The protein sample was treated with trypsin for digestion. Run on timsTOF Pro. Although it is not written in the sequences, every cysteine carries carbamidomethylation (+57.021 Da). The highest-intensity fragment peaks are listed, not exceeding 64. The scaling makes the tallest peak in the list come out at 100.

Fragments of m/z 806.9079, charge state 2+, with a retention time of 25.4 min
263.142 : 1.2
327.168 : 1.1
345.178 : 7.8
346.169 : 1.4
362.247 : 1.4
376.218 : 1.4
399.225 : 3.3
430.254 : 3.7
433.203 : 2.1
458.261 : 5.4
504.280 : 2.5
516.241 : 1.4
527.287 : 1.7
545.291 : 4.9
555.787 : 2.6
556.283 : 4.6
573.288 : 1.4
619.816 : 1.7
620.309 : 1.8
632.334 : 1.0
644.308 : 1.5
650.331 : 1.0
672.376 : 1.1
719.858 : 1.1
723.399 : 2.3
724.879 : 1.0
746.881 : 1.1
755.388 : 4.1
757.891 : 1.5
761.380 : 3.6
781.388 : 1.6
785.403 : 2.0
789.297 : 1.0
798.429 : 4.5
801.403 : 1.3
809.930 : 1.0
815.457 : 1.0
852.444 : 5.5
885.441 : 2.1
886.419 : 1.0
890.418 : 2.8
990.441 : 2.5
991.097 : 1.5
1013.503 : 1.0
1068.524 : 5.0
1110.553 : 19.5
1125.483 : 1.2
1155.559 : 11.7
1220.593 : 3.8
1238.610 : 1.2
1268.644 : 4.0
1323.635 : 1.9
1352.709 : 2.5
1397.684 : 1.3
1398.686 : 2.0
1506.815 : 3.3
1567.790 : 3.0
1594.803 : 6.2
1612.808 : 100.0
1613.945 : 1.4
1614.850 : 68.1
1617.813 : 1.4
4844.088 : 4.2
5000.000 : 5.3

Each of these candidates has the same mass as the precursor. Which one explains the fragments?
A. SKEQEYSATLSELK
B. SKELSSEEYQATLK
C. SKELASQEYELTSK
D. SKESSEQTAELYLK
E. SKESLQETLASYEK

B; SKELSSEEYQATLK. Match counts for b and y ions: 3 for A, 12 for B, 5 for C, 3 for D and 5 for E.

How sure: 0.99
Peak labels:
723.399	y6
852.444	y7
1068.524	y9
1155.559	y10
1268.644	y11
1397.684	y12
345.178	b3
458.261	b4
545.291	b5
632.334	b6
761.380	b7
890.418	b8
327.168	b3-H2O
527.287	b5-H2O
1612.808	p
1398.686	y12 M+1